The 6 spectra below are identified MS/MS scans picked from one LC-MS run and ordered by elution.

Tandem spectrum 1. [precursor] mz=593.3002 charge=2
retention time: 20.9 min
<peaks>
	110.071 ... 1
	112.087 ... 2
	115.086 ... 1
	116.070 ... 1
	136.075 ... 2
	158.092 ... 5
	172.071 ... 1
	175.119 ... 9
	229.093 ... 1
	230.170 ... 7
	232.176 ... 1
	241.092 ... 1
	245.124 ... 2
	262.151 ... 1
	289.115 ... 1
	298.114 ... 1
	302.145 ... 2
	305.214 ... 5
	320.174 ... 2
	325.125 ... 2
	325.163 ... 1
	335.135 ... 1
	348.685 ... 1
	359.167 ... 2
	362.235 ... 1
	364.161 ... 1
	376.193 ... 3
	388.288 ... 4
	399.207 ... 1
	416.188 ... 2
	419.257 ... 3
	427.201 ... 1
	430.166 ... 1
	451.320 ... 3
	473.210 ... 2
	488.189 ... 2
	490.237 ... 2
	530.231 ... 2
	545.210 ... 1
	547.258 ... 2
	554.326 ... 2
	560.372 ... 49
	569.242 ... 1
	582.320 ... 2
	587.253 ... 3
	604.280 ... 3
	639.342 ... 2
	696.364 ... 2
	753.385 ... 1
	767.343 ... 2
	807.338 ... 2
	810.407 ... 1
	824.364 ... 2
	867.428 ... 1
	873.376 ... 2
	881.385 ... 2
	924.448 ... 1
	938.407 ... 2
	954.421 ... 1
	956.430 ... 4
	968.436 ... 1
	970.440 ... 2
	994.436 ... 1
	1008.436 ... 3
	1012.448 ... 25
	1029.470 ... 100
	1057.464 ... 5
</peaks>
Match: (tmtpro)-GGYGGGGGGSR
Reliability: 99%
Other candidates: nothing close
Elemental formula: C42[13C]7H77N15[15N]2O17
Monoisotopic mass: 1184.5859 Da
Mass error: -0.0 ppm
Matched peaks: 112.087: immonium R-NH3, 136.075: immonium Y, 158.092: y1-NH3, 172.071: int GGG, 175.119: y1, 229.093: int GGGG, 245.124: y2-NH3, 262.151: y2, 302.145: y3-NH3, 305.214: cleaved tag, 335.135: int GYGG, 359.167: y4-NH3, 362.235: b1, 376.193: y4, 416.188: y5-NH3, 419.257: b2, 473.210: y6-NH3, 490.237: y6, 530.231: y7-NH3, 547.258: y7, 554.326: a3, 582.320: b3, 587.253: y8-NH3, 604.280: y8, 639.342: b4, 696.364: b5, 753.385: b6, 767.343: y9, 807.338: y10-NH3, 810.407: b7, 824.364: y10, 867.428: b8, 924.448: b9

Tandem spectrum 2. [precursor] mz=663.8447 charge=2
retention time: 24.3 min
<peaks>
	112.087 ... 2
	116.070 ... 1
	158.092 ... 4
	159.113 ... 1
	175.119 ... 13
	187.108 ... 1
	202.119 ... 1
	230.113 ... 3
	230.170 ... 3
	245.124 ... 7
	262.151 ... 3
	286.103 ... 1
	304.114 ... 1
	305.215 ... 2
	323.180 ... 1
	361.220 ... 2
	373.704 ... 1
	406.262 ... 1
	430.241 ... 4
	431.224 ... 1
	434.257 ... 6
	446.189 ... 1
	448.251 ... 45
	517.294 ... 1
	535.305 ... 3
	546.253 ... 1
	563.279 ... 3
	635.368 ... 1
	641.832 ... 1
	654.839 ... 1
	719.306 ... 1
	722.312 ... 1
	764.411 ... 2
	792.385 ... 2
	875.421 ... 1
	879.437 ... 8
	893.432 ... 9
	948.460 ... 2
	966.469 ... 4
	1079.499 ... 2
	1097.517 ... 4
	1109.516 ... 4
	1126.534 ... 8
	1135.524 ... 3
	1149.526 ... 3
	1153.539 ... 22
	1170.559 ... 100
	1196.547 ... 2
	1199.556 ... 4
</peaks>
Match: (tmtpro)-ETQTDSVSR
Reliability: 99%
Other candidates: nothing close
Elemental formula: C47[13C]7H92N14[15N]2O22
Monoisotopic mass: 1325.6748 Da
Mass error: +0.1 ppm
Protein: Protein phosphatase 1 regulatory subunit 12A (Ppp1r12a, Q9DBR7)
Species: Mus musculus
Matched peaks: 112.087: immonium R-NH3, 158.092: y1-NH3, 159.113: int SV-CO, 175.119: y1, 187.108: int SV, 202.119: int TQ-CO, 230.113: int TQ, 245.124: y2-NH3, 262.151: y2, 286.103: int TDS-H2O, 304.114: int TDS, 305.215: cleaved tag, 361.220: y3, 406.262: a1, 430.241: y4-H2O, 431.224: y4-NH3, 434.257: b1, 446.189: int TQTD, 448.251: y4, 517.294: b2-H2O, 535.305: b2, 546.253: y5-NH3, 563.279: y5, 635.368: a3, 654.839: precursor-H2O 2+, 764.411: b4, 792.385: y7, 875.421: y8-H2O, 879.437: b5, 893.432: y8, 948.460: b6-H2O, 966.469: b6

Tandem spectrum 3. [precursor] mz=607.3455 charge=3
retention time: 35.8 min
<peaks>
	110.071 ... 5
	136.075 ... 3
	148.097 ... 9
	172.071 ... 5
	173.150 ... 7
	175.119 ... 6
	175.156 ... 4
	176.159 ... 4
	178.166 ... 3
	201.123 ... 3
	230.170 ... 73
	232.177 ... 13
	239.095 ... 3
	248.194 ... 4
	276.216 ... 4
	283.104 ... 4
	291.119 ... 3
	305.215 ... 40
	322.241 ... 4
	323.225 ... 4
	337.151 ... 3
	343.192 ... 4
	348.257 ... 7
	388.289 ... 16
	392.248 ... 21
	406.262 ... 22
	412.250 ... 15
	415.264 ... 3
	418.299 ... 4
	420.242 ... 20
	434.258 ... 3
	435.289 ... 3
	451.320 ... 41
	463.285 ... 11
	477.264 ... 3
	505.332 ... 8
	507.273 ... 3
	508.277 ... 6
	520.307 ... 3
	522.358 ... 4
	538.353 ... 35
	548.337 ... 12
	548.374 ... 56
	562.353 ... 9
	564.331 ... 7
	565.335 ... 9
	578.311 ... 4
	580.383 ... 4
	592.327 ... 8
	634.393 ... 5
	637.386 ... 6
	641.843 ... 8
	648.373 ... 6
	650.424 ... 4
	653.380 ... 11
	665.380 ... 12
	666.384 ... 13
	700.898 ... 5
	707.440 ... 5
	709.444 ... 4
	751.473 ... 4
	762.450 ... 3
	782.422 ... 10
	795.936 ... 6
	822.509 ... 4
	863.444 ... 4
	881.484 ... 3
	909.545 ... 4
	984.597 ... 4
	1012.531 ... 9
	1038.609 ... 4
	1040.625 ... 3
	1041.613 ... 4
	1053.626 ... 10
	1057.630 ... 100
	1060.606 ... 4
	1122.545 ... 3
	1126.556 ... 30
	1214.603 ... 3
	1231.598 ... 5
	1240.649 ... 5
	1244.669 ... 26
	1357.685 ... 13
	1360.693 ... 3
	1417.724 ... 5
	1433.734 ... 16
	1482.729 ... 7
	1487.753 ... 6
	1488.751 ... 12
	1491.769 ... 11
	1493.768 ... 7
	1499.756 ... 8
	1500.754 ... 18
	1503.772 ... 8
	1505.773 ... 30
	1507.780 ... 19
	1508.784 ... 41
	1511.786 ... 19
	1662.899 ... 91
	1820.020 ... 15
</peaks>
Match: (tmtpro)-DGEK(tmtpro)EDSK(tmtpro)
Reliability: 90%
Other candidates: nothing close
Elemental formula: C59[13C]21H133N13[15N]6O27
Monoisotopic mass: 1819.0145 Da
Mass error: +0.1 ppm
Protein: Translocation protein SEC62 (Sec62, Q8BU14)
Species: Mus musculus
Matched peaks: 305.215: cleaved tag, 392.248: a1, 420.242: b1, 451.320: y1, 477.264: b2, 538.353: y2, 578.311: a3, 641.843: b6 2+, 653.380: y3, 700.898: y7 2+, 782.422: y4, 1038.609: b4, 1820.020: precursor

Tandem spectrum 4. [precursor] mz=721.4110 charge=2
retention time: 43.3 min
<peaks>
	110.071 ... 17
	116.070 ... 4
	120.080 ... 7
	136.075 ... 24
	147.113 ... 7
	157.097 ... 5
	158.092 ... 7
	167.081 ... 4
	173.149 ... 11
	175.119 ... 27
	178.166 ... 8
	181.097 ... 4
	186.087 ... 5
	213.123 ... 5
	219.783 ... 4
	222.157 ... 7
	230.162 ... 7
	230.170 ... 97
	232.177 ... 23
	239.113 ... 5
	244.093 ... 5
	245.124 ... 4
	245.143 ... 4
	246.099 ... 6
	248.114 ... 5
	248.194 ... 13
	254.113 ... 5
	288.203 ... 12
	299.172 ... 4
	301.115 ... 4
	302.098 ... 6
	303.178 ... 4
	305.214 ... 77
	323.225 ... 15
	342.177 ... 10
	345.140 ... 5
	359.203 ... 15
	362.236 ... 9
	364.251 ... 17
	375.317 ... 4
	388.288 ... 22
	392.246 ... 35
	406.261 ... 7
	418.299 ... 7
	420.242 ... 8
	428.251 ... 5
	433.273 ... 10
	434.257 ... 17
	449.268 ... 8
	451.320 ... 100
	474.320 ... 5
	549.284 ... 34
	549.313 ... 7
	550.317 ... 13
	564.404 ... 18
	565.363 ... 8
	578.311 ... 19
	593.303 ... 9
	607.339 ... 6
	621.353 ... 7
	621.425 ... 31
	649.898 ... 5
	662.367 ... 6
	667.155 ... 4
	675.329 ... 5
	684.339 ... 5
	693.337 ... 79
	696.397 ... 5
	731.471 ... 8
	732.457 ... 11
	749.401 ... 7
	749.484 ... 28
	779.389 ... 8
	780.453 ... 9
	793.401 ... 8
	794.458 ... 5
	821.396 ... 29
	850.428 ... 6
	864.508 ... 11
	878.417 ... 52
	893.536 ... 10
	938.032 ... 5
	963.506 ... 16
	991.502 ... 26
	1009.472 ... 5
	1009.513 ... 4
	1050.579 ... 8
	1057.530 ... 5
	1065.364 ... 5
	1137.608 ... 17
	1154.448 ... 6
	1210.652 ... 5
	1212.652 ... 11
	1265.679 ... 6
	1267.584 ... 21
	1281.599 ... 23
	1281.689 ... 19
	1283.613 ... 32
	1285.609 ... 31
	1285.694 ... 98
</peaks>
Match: (tmtpro)-SGEDQGIK(tmtpro)
Reliability: 99%
Other candidates: nothing close
Elemental formula: C49[13C]14H106N12[15N]4O21
Monoisotopic mass: 1440.8070 Da
Mass error: +0.3 ppm
Protein: Death-inducer obliterator 1 (Dido1, Q8C9B9)
Species: Mus musculus
Matched peaks: 299.172: int QGI, 301.115: int DQG, 302.098: int GED, 305.214: cleaved tag, 364.251: a1, 392.246: b1, 449.268: b2, 451.320: y1, 550.317: a3, 564.404: y2, 578.311: b3, 621.425: y3, 675.329: b4-H2O, 693.337: b4, 731.471: y4-H2O, 732.457: y4-NH3, 749.484: y4, 793.401: a5, 821.396: b5, 850.428: a6, 864.508: y5, 878.417: b6, 963.506: a7, 991.502: b7, 1050.579: y7

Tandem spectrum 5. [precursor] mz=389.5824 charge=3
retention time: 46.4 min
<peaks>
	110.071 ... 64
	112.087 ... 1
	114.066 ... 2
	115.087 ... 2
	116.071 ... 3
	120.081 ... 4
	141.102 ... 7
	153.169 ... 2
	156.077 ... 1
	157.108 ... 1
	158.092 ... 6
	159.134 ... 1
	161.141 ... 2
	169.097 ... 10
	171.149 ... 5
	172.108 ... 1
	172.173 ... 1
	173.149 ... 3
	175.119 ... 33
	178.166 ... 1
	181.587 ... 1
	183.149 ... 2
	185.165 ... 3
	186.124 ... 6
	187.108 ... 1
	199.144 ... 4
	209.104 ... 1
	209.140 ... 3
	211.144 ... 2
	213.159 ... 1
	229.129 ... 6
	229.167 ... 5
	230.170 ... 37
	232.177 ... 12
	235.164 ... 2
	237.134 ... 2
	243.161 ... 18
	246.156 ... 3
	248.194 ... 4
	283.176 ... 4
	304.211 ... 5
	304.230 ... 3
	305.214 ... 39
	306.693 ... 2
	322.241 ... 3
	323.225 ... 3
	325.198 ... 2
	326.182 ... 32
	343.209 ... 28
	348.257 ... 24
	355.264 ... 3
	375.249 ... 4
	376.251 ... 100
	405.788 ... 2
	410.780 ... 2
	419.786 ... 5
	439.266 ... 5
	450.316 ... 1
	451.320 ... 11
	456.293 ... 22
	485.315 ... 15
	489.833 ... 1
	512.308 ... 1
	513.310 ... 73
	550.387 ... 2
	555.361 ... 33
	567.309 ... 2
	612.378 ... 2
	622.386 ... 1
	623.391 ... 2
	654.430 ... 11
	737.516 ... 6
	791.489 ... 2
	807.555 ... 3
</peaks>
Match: (tmtpro)-AHVVLPAR
Reliability: 99%
Other candidates: nothing close
Elemental formula: C47[13C]7H92N14[15N]2O12
Monoisotopic mass: 1165.7256 Da
Mass error: -0.2 ppm
Protein: Protein O-glucosyltransferase 2 (Poglut2, Q9JHP7)
Species: Mus musculus
Matched peaks: 110.071: immonium H, 112.087: immonium R-NH3, 141.102: int PA-CO, 157.108: y1-H2O, 158.092: y1-NH3, 169.097: int PA, 171.149: int VV-CO, 172.108: y3 2+, 175.119: y1, 183.149: int LP-CO, 185.165: int VL-CO, 199.144: int VV, 209.140: int HV-CO, 211.144: int LP, 213.159: int VL, 229.129: y2-NH3, 237.134: int HV, 246.156: y2, 305.214: cleaved tag, 306.693: b3 2+, 325.198: y3-H2O, 326.182: y3-NH3, 343.209: y3, 348.257: a1, 376.251: b1, 439.266: y4-NH3, 456.293: y4, 485.315: a2, 513.310: b2, 555.361: y5, 612.378: b3, 654.430: y6, 791.489: y7

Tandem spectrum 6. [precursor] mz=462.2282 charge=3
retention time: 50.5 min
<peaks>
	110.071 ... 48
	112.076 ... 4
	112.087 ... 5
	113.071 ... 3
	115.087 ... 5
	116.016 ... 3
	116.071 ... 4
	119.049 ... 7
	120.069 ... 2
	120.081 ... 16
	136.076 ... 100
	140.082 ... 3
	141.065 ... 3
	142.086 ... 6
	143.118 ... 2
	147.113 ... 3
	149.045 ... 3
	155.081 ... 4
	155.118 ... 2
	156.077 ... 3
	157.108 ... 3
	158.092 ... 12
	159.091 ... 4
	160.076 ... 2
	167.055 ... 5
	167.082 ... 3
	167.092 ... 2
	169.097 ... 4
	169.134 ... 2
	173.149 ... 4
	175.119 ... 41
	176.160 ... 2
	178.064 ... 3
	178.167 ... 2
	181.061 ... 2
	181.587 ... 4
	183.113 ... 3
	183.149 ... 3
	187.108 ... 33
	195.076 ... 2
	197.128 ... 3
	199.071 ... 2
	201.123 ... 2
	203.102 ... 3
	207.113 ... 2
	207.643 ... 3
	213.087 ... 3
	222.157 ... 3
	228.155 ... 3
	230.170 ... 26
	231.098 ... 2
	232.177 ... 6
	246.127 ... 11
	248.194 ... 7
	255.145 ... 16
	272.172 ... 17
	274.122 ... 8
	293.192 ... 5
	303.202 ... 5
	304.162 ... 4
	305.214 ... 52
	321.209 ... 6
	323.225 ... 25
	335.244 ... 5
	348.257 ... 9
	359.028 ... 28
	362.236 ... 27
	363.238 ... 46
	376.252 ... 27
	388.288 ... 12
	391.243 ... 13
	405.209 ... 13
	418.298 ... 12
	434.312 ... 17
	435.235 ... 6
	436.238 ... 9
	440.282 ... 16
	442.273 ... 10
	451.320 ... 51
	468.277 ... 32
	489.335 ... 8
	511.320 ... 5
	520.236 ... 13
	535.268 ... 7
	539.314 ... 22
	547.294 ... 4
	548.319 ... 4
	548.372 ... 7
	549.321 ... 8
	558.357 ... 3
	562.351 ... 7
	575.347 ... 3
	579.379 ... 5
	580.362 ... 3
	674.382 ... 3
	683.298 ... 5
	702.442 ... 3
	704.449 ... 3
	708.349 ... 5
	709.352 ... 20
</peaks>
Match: (tmtpro)-YAYYDTER
Reliability: 99%
Other candidates: nothing close
Elemental formula: C57[13C]7H90N12[15N]2O20
Monoisotopic mass: 1383.6631 Da
Mass error: -0.3 ppm
Protein: Eukaryotic translation initiation factor 3 subunit F (Eif3f, Q9DCH4)
Species: Mus musculus
Matched peaks: 112.087: immonium R-NH3, 136.076: immonium Y, 157.108: y1-H2O, 158.092: y1-NH3, 175.119: y1, 304.162: y2, 305.214: cleaved tag, 405.209: y3, 440.282: a1, 468.277: b1, 511.320: a2, 520.236: y4, 539.314: b2, 674.382: a3, 683.298: y5

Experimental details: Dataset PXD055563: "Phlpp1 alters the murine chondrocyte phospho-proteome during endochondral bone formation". Material from Mus musculus was analysed. Conditions of this sample: material: chondrocytes; extract: total protein (unenriched); fraction: 08. Digestion enzyme: trypsin. The mass spectrometer was Orbitrap Fusion Lumos.